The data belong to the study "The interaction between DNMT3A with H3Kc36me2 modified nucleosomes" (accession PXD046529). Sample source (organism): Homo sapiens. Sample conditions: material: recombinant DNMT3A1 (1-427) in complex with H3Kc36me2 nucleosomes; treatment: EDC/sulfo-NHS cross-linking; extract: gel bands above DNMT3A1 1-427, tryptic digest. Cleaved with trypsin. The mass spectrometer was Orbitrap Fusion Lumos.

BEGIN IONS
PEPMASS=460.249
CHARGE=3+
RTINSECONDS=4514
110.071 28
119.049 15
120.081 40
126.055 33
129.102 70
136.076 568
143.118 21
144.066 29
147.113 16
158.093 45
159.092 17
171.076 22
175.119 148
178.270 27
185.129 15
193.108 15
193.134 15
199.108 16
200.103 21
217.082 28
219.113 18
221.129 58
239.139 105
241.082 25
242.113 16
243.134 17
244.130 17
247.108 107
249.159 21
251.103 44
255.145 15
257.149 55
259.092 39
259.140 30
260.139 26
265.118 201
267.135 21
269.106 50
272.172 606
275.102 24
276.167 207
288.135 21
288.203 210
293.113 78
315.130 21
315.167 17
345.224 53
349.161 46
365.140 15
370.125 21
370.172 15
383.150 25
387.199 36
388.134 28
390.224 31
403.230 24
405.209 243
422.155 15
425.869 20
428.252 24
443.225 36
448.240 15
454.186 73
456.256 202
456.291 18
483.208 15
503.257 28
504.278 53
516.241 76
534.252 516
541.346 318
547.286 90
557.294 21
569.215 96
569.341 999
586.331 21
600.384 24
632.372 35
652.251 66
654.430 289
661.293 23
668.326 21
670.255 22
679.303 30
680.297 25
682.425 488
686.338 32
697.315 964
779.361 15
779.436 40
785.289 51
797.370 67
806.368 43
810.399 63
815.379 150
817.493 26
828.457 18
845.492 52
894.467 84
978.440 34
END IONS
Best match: (+42.01)-RISGLIYEETR, probability 65%
Ions assigned: 175.12 -> y1; 276.17 -> y2; 405.21 -> y3; 534.25 -> y4; 697.32 -> y5; 349.16 -> y5^2; 810.40 -> y6; 456.26 -> b4; 569.34 -> b5; 682.43 -> b6; 845.49 -> b7; 158.09 -> y1-17; 259.14 -> y2-17; 387.20 -> y3-18; 516.24 -> y4-18; 679.30 -> y5-18; 828.46 -> b7-17; 541.35 -> a5; 654.43 -> a6; 817.49 -> a7; 241.08 -> int. EE-18; 259.09 -> int. EE; 265.12 -> int. YE-28; 275.10 -> int. YE-18; 293.11 -> int. YE; 422.16 -> int. YEE; 136.08 -> immonium Y